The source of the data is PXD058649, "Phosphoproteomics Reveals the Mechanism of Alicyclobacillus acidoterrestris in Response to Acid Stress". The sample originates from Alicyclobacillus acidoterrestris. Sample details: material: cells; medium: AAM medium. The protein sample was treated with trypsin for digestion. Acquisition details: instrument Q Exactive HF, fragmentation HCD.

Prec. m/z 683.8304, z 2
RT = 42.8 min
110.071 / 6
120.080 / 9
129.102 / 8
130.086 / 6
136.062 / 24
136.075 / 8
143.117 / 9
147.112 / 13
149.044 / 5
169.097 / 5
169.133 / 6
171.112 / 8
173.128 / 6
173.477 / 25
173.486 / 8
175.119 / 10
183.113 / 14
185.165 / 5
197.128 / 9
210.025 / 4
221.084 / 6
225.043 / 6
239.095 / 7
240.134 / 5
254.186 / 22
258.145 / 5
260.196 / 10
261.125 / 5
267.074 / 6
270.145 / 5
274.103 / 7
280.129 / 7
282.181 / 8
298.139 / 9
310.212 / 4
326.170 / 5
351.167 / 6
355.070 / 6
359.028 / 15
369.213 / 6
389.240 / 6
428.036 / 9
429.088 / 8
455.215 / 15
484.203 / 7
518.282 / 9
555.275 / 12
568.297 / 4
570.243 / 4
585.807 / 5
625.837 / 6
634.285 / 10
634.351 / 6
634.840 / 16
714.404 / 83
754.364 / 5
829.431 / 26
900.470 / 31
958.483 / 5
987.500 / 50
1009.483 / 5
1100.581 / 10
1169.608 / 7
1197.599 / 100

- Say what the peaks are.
  129.10 y1-H2O, 130.09 y1-NH3, 147.11 y1, 169.10 b2-H3PO4, 169.13 internal-PV-CO, 197.13 internal-PV, 260.20 y2, 267.07 b2, 274.10 internal-SAD, 282.18 b3-H3PO4, 326.17 internal-PVE, 369.21 b4-H3PO4, 389.24 y3, 455.22 internal-PVEE, 518.28 y4, 555.28 b6-H3PO4, 568.30 internal-PVEEI, 634.84 p-H3PO4++, 714.40 y6, 829.43 y7, 900.47 y8, 987.50 y9, 1009.48 b10-H3PO4, 1100.58 y10, 1169.61 y11-H3PO4

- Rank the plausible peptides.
  VS[Phospho]LSADPVEEIK
Confidence: 99%
Lower-ranked matches: none

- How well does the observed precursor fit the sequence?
  m/z calculated: 683.8287. Resulting error: +2.5 ppm.

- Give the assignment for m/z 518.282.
  mz=518.282; ion=y4; description=the last 4 residues (EEIK), charge 1+

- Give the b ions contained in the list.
  b2.